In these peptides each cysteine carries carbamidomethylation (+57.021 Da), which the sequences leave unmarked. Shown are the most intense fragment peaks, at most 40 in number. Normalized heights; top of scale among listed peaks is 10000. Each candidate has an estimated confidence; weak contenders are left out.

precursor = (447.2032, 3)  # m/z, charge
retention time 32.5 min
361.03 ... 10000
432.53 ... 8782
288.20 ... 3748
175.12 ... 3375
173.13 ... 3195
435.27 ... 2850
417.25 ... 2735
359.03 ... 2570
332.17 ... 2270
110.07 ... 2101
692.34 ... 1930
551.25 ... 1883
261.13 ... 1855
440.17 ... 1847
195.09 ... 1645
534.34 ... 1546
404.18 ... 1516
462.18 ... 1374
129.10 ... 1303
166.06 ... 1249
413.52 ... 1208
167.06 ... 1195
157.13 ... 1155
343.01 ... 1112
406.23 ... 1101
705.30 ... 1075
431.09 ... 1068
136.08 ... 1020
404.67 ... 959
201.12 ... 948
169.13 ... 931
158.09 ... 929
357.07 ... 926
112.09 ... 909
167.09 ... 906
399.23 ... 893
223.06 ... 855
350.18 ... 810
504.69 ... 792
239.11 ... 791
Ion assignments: 288.20 is y2, 175.12 is y1, 417.25 is y3, 110.07 is imm(H), 551.25 is y9++, 462.18 is b8++, 413.52 is y10+++, 136.08 is imm(Y), 158.09 is y1-NH3, 112.09 is imm(R-NH3), 399.23 is y3-H2O, 239.11 is b2
Rank 1: THLAPYSDELR + a calcium ion in place of two protons (+37.947 Da) (site open) (40%)

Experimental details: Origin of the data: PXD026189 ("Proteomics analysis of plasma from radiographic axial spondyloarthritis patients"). The origin of the sample is Homo sapiens. Conditions of this sample: material: depleted plasma; treatment: adalimumab; clinical group: axial spondyloarthritis, non-responder. The digesting enzyme was trypsin. Spectra were acquired on Q Exactive HF.